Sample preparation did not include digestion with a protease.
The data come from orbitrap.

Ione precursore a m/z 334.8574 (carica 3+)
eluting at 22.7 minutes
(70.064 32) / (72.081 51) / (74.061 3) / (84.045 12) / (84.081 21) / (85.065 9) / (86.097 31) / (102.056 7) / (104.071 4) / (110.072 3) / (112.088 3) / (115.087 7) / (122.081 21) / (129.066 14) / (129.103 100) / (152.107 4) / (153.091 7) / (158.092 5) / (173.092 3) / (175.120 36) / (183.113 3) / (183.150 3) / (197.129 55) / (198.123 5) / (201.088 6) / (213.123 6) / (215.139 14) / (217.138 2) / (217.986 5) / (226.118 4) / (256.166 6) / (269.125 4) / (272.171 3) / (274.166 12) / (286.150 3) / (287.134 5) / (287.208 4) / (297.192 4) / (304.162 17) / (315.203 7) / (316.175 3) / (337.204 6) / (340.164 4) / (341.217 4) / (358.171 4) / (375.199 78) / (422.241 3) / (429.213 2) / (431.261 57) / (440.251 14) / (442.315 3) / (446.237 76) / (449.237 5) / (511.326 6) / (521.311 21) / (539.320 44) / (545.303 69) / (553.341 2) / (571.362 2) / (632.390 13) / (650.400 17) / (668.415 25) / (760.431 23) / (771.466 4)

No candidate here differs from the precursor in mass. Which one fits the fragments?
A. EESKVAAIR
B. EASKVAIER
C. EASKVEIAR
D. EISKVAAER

D - EISKVAAER.

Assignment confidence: confident
Annotation: 72.081 is imm(V), 84.045 is imm(E-H2O), 84.081 is imm(K-NH3), 86.097 is imm(L/I), 102.056 is a1, 112.088 is imm(R-NH3), 158.092 is y1-NH3, 173.092 is AE-CO internal, 175.120 is y1, 201.088 is AE internal, 215.139 is a2, 286.150 is y2-H2O, 287.134 is y2-NH3, 297.192 is SKV-H2O internal, 304.162 is y2, 315.203 is SKV internal, 337.204 is y6 2+, 358.171 is y3-NH3, 375.199 is y3, 429.213 is y4-NH3, 440.251 is b4-H2O, 446.237 is y4, 539.320 is b5-H2O, 545.303 is y5, 760.431 is y7